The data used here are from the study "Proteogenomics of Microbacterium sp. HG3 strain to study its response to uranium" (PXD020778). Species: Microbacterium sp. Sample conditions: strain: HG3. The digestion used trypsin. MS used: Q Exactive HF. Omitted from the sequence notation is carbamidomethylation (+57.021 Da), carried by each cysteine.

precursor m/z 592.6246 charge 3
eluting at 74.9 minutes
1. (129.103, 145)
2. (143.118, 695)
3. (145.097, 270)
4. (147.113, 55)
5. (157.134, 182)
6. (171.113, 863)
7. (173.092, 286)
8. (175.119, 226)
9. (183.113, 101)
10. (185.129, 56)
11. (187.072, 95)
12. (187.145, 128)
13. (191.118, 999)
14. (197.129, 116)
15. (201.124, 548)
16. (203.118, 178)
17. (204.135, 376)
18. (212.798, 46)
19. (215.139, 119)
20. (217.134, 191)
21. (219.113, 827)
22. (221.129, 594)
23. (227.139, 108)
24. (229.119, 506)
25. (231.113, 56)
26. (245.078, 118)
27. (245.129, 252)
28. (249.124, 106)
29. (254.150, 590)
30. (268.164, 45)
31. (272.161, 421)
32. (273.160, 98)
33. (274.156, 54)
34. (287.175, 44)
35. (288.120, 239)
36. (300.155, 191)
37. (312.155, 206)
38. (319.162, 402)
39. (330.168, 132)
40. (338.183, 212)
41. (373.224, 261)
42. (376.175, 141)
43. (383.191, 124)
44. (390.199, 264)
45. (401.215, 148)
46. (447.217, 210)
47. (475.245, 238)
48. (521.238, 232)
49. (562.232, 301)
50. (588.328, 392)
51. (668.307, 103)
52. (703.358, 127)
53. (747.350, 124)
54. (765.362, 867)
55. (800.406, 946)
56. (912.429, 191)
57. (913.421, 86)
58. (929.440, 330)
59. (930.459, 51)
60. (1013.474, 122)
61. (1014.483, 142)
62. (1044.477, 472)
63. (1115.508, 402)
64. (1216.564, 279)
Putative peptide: FAIDLTADEPDLHYR
Certainty: near certain
Not ruled out: none in contention
PTMs: none
Chemical formula: C80H118N20O26
Theoretical neutral mass: 1774.8526 Da
Explained intensity: 37%
Bonds covered: 11 of 14
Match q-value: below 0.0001
Measured neutral mass: 1774.852 Da
Residues the ladder does not order: F1-A2, I3-L5
Ions assigned: y1 (175.119), a2 (191.118), b2 (219.113), internal-TAD (288.120), internal-AID (300.155), internal-DLT-H2O (312.155), internal-DLT (330.168), y2 (338.183), y3 (475.245), y4 (588.328), y5 (703.358), y6 (800.406), y7-NH3 (912.429), y7 (929.440), y8 (1044.477), y9 (1115.508), y10 (1216.564)